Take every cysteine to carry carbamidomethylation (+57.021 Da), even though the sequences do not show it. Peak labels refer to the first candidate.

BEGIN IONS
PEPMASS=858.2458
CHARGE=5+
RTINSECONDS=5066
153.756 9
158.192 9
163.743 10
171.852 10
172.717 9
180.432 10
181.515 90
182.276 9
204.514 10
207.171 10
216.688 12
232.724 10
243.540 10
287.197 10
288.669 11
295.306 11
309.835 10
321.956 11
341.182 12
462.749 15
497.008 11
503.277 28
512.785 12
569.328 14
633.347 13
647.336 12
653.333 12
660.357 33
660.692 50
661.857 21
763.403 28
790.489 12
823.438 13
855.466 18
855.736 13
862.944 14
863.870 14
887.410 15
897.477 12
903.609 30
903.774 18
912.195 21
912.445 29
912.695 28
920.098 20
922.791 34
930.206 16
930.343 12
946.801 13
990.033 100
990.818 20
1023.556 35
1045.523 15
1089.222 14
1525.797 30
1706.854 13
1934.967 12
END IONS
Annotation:
990.033 y19++
660.692 y19+++ iso1
1023.556 b10
660.357 y19+++
1525.797 y14
503.277 b10-H2O++
763.403 y14++
661.857 b13++
855.466 y16++
462.749 b9++
823.438 b8
633.347 b12++
341.182 internal-PTAA
897.477 y8
647.336 y6
Assignment: AAIRQPADTVLEGYMSYVETLPTAALPDVFGLHLNADISK
ID confidence: probable, 90%
Modifications: none | Calculated mass: 4286.1933 Da | Protein match: AAA+ ATPase domain-containing protein (CHLRE_02g107350v5, A0A2K3E2Q0) | Residues whose order the peaks leave open: A1-D8, L11-E12, Y14-L21, P22-A24, A25-L26, P27-L32, H33-L34, N35-K40

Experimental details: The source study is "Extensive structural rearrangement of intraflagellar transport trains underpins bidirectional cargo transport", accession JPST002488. The biological material was derived from Chlamydomonas reinhardtii. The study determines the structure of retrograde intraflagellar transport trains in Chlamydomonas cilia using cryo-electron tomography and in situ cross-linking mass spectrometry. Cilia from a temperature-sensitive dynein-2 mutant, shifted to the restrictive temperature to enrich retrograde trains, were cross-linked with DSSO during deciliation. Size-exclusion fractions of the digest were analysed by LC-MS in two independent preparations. Sample conditions: strain: CC-4422 (dhc1b-3, mt+); genotype: dhc1b-3 temperature-sensitive dynein-2 heavy chain mutant; material: cilia; treatment: 34 °C for 10 hours, in situ DSSO cross-linking; medium: Tris-acetate-phosphate (TAP); extract: DSSO cross-linked peptides, size exclusion chromatography fraction; fraction: SEC B2. Proteins were proteolysed with trypsin. The instrument was Orbitrap Eclipse.